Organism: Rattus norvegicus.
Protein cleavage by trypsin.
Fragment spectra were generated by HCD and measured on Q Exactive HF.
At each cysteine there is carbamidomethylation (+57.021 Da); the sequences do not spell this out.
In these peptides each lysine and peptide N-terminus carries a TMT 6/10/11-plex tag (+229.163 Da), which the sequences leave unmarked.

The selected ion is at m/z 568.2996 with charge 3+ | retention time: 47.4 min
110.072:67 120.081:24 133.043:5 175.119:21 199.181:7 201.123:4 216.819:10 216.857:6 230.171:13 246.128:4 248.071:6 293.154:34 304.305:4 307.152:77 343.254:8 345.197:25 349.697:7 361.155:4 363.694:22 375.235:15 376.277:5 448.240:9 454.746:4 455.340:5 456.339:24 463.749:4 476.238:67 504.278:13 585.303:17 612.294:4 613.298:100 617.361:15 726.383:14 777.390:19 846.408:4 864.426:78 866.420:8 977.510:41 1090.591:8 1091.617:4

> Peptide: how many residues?
Length: 12 residues.

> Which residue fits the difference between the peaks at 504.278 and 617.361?
Peak-to-peak difference 113.083; matches leucine or isoleucine (L/I), residue mass 113.084.

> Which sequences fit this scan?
{"DMHLLSCLESLR": "99%"}

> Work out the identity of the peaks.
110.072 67 imm(H)
120.081 24 none
133.043 5 imm(C(cam))
175.119 21 y1
199.181 7 none
201.123 4 internal LS
216.819 10 none
216.857 6 none
230.171 13 intact tag
246.128 4 none
248.071 6 internal SC
293.154 34 none
304.305 4 none
307.152 77 b3++
343.254 8 none
345.197 25 b1
349.697 7 none
361.155 4 internal LSC
363.694 22 b4++
375.235 15 y3
376.277 5 none
448.240 9 a2
454.746 4 b6-H2O++
455.340 5 none
456.339 24 none
463.749 4 b6++
476.238 67 b2
504.278 13 y4
585.303 17 a3
612.294 4 none
613.298 100 b3
617.361 15 y5
726.383 14 b4
777.390 19 y6
846.408 4 y7-H2O
864.426 78 y7
866.420 8 none
977.510 41 y8
1090.591 8 y9
1091.617 4 none

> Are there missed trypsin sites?
The peptide contains none.

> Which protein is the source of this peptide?
Protein diaphanous homolog 1 (Diaph1, F1M775), residues 158 to 169; number of other genes with the same peptide: 1.